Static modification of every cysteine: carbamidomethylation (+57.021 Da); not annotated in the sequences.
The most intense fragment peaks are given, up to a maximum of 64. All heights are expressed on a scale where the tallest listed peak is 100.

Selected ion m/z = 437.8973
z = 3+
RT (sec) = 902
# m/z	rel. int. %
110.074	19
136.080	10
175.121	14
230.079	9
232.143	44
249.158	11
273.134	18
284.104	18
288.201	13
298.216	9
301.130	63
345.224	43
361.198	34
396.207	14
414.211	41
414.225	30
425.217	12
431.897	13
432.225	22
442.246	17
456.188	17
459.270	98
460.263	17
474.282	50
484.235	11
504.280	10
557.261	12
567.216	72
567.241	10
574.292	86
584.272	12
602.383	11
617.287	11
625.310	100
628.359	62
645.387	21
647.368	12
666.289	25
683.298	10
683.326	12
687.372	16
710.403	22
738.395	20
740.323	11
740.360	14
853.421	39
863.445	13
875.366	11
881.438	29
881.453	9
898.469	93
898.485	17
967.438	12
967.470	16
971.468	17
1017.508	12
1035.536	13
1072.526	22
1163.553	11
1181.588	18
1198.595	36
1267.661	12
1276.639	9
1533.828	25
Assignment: IYHPNIDNLGR (confident, 99%)
Elemental formula: C58H90N18O17 | Error: -2.3 ppm | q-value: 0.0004 | Neutral mass: 1310.670 Da | Order taken from the database: P4-N5
Ions assigned: y1 at 175.121; y2 at 232.143; y3 at 345.224; y4 at 459.270; y5 at 574.292; y6 at 687.372; y8 at 898.469; y9 at 1035.536; y10 at 1198.595; b3 at 414.211; b5 at 625.310; b6 at 738.395; b7 at 853.421; b8 at 967.470; b8^2 at 484.235; y4-NH3 at 442.246; y5-NH3 at 557.261; y8-NH3 at 881.453; y9-H2O at 1017.508; y10-NH3 at 1181.588; b3-H2O at 396.207; a2 at 249.158; a6 at 710.403; precursor-H2O^3 at 431.897; precursor-NH3^3 at 432.225; internal DN at 230.079; internal YH-CO at 273.134; internal YH at 301.130

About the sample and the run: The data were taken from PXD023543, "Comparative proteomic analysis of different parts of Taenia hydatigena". The sample material stems from Taenia hydatigena. The study compares the proteomes of two parts of the larval cyst (Cysticercus tenuicollis) of the canine tapeworm Taenia hydatigena: the scolex (CS) and the cyst without the scolex (CWS). The cysts were collected from the mesentery of slaughtered sheep and profiled by label-free LC-MS/MS, with selected proteins validated by Western blotting. Enzyme used for proteolysis: trypsin. What were the spectra measured on? TripleTOF 5600.